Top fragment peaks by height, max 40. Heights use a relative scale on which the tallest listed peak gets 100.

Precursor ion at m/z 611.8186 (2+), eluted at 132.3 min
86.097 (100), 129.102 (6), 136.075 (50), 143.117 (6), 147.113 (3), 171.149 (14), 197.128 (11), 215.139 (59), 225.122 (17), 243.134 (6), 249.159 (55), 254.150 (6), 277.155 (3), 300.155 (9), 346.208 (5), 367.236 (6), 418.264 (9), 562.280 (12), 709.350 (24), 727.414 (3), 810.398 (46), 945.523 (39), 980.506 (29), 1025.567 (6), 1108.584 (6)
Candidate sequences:
1) ELGLTFSEAQK (strong)
2) ELGLTFTDAQK (very weak)
Formula: C54H87N13O19
Mass error: -1.2 ppm
Observed mass: 1221.623 Da
Order not fixed by the main ion series: E1-L2, S7-E8, A9-Q10
Matched peaks (first sequence): Imm-L/I 86.097, y1-H2O 129.102, y1 147.113, a2 215.139, b2-H2O 225.122, b2 243.134, b3 300.155, y3 346.208, y5 562.280, y6 709.350, y7 810.398, y9 980.506

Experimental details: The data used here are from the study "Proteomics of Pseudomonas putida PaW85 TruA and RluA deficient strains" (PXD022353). The sample under study is from Pseudomonas putida KT2440. Sample details: strain: PaW85 (KT2440 isogenic); material: whole cells; genotype: truA deletion; medium: M9 glucose + casamino acids; time: mid-log phase. Proteins were digested with trypsin. Which instrument? LTQ Orbitrap XL.